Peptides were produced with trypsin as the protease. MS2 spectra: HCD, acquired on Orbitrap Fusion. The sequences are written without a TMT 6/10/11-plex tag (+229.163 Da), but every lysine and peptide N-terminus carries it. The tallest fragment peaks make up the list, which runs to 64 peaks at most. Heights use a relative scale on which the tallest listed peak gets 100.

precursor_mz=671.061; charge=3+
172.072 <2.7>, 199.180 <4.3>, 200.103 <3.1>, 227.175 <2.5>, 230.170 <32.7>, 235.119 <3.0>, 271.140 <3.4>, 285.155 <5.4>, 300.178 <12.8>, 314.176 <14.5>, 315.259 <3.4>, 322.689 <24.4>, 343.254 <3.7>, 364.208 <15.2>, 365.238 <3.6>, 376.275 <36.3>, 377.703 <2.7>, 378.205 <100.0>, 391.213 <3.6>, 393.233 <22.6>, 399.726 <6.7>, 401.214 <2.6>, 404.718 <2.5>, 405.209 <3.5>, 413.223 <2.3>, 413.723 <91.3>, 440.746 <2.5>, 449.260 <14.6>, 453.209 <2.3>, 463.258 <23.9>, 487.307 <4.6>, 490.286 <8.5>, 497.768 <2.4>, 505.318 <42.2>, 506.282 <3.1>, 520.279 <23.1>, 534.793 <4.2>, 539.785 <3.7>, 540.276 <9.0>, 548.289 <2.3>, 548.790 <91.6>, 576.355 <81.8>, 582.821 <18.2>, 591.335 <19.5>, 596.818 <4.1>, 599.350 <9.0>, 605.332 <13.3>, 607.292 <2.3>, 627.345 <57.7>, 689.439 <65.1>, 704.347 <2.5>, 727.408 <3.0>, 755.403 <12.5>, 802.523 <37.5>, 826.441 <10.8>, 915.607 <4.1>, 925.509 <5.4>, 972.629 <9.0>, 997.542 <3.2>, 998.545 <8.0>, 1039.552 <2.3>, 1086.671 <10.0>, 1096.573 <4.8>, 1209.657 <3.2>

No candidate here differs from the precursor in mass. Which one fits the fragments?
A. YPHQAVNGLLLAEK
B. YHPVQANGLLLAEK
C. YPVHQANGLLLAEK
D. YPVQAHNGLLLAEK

A fits best.

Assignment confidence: 0.99
Explained peaks:
* 172.07 = int(NG)
* 199.18 = int(LL-CO)
* 200.10 = int(QA)
* 227.18 = int(LL)
* 230.17 = whole tag
* 235.12 = int(PH)
* 271.14 = int(VNG)
* 285.16 = int(AVN)
* 314.18 = b3 2+
* 365.24 = a1
* 376.28 = y1
* 378.21 = b4 2+
* 393.23 = b1
* 404.72 = b5-H2O 2+
* 405.21 = b5-NH3 2+
* 413.72 = b5 2+
* 463.26 = b6 2+
* 487.31 = y2-H2O
* 490.29 = b2
* 505.32 = y2
* 520.28 = b7 2+
* 539.79 = b8-H2O 2+
* 540.28 = b8-NH3 2+
* 548.79 = b8 2+
* 576.36 = y3
* 596.82 = b9-NH3 2+
* 599.35 = a3
* 605.33 = b9 2+
* 627.35 = b3
* 689.44 = y4
* 727.41 = a4
* 755.40 = b4
* 802.52 = y5
* 826.44 = b5
* 915.61 = y6
* 925.51 = b6
* 972.63 = y7
* 1039.55 = b7
* 1086.67 = y8
* 1096.57 = b8
* 1209.66 = b9